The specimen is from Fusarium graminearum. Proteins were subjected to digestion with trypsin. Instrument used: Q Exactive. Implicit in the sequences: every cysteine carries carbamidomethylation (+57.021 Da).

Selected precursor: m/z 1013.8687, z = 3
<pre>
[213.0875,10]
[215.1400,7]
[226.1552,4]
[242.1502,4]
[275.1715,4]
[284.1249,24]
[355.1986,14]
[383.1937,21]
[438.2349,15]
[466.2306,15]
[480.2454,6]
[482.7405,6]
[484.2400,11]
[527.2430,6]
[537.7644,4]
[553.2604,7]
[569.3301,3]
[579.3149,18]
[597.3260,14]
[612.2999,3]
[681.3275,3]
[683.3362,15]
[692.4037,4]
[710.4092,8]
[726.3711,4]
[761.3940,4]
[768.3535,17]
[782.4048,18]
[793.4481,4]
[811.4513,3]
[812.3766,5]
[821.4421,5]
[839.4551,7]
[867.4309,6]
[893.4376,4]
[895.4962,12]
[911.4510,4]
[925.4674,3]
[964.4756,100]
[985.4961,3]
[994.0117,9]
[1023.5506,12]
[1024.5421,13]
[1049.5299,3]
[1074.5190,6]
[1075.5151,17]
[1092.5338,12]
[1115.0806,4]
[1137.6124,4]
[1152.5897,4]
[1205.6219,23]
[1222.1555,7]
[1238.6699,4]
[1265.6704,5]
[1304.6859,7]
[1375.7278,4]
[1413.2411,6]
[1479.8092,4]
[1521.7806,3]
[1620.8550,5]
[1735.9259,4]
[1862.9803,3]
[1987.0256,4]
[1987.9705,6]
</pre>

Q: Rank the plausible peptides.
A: TLPDAVTIIEPKEEQAVLQPVSQDYGAK, 0.95

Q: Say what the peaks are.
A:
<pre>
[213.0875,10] [internal PD]
[215.1400,7] [b2]
[226.1552,4] [internal PK]
[242.1502,4] [internal LQ]
[275.1715,4] [y3]
[284.1249,24] [internal PDA]
[355.1986,14] [internal EPK]
[383.1937,21] [internal PDAV]
[438.2349,15] [y4]
[466.2306,15] [none]
[480.2454,6] [b5-H2O]
[482.7405,6] [y9++]
[484.2400,11] [internal EPKE]
[527.2430,6] [none]
[537.7644,4] [y10-H2O++]
[553.2604,7] [y5]
[569.3301,3] [a6]
[579.3149,18] [b6-H2O]
[597.3260,14] [b6]
[612.2999,3] [internal PKEEQ]
[681.3275,3] [y6]
[683.3362,15] [internal PKEEQA]
[692.4037,4] [none]
[710.4092,8] [none]
[726.3711,4] [none]
[761.3940,4] [none]
[768.3535,17] [y7]
[782.4048,18] [none]
[793.4481,4] [b8-H2O]
[811.4513,3] [b8]
[812.3766,5] [none]
[821.4421,5] [none]
[839.4551,7] [none]
[867.4309,6] [y8]
[893.4376,4] [none]
[895.4962,12] [none]
[911.4510,4] [none]
[925.4674,3] [none]
[964.4756,100] [y9]
[985.4961,3] [y18-NH3++]
[994.0117,9] [y18++]
[1023.5506,12] [none]
[1024.5421,13] [none]
[1049.5299,3] [y19-H2O++]
[1074.5190,6] [y10-H2O]
[1075.5151,17] [y10-NH3]
[1092.5338,12] [y10]
[1115.0806,4] [y20++]
[1137.6124,4] [none]
[1152.5897,4] [none]
[1205.6219,23] [y11]
[1222.1555,7] [y22++]
[1238.6699,4] [none]
[1265.6704,5] [none]
[1304.6859,7] [y12]
[1375.7278,4] [y13]
[1413.2411,6] [y26++]
[1479.8092,4] [none]
[1521.7806,3] [none]
[1620.8550,5] [none]
[1735.9259,4] [b16]
[1862.9803,3] [none]
[1987.0256,4] [y18]
[1987.9705,6] [none]
</pre>

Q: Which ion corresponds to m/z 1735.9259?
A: At m/z 1735.9259: b16, corresponding to the first 16 residues (TLPDAVTIIEPKEEQA), charge 1+.